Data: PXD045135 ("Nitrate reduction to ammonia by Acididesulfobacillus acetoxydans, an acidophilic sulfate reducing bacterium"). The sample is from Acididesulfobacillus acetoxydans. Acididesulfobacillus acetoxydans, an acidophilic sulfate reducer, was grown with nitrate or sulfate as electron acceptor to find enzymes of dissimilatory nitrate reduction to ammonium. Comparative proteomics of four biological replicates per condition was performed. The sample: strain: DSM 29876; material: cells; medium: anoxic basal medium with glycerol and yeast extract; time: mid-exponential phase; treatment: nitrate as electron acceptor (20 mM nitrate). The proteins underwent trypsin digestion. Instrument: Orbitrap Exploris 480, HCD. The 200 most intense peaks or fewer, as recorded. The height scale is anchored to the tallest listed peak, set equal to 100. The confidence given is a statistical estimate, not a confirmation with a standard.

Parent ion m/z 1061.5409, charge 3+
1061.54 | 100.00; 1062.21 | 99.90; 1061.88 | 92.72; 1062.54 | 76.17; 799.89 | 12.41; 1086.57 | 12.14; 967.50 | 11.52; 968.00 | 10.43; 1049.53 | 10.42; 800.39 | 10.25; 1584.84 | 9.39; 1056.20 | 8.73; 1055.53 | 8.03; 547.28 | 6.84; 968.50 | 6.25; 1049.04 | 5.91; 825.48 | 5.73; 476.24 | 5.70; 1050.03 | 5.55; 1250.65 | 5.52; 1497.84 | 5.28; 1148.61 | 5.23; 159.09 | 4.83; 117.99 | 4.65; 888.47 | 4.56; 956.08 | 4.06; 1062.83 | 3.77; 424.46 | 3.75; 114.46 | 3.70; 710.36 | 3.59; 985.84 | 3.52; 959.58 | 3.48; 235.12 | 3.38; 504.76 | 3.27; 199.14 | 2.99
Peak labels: imm W (159.09), PH internal (235.12), y(5) (476.24), y(6) (547.28), y(15)²⁺ (799.89), y(15)²⁺ M+1 (800.39), b(7) (825.48), y(9) (888.47), b(18)²⁺ (967.50), b(18)²⁺ M+1 (968.00), b(18)²⁺ M+2 (968.50), b(19)²⁺ (1049.04), precursor-H2O³⁺ (1055.53), precursor³⁺ (1061.54), precursor³⁺ M+1 (1061.88), precursor³⁺ M+2 (1062.21), precursor³⁺ M+3 (1062.54), y(11) (1086.57), b(14) (1497.84), b(15) (1584.84)
Candidate: LVLRDIDISSAAGWSPHDYPTPLMAGTGNK [about even]
Neutral mass: 3181.601 Da